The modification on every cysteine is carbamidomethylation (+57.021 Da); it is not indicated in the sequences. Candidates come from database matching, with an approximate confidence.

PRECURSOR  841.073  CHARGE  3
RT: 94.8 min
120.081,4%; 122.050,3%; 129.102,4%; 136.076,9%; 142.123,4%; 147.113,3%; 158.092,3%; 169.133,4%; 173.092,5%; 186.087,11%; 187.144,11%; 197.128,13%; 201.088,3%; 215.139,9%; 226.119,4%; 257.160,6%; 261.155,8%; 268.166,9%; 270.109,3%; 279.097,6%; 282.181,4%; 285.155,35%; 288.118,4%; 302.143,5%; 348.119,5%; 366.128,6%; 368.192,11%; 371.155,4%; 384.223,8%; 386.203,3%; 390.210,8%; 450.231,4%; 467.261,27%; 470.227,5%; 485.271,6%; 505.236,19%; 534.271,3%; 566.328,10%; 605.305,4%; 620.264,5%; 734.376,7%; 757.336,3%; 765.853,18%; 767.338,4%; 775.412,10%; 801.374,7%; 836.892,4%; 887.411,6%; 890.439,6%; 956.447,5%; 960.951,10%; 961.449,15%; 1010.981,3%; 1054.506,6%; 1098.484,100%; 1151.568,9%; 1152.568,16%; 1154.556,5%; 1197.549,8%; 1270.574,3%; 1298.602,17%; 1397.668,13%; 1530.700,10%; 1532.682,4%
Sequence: ITAESVFTAAPYNHEN(deam)GIACINK (confidence 98%)
Modifications: deamidation on N16
Chemical formula: C110H169N29O37S
Share of listed intensity explained: 30%
Backbone bonds with an ion: 13 of 22
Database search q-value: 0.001
Order not fixed by the main ion series: I1-T2, A3-V6, P11-Y12, N13-E15, G17-I18, C20-I21
Peak identities: 765.853 is y13 2+; 961.449 is y17 2+ 13C; 197.128 is b2-H2O; 187.144 is a2; 775.412 is y7; 1530.700 is y13; 960.951 is y17 2+; 136.076 is immonium Y; 215.139 is b2; 268.166 is b3-H2O; 261.155 is y2; 801.374 is y14 2+; 887.411 is y16 2+; 890.439 is y8; 129.102 is y1-H2O; 120.081 is immonium F; 288.118 is AES internal; 836.892 is y15 2+; 605.305 is y5; 534.271 is y4; 1270.574 is y11; 757.336 is y13-NH3 2+; 270.109 is AES-H2O internal; 147.113 is y1

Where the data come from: Proteins were proteolysed with trypsin. Fragmented by HCD.